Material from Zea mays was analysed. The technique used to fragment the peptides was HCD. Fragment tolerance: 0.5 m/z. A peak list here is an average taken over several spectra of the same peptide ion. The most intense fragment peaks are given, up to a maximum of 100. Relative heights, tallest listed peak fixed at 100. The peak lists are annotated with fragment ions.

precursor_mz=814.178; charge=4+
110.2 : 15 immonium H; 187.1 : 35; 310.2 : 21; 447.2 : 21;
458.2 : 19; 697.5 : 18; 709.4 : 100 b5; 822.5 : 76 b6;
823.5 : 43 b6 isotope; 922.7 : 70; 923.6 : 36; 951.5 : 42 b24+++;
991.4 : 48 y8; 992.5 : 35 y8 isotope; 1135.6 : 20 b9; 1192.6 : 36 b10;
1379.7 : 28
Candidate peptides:
1. RLFEYLQANGLNFPVIHHINFPETIDR: 60%
2. none of these: 40%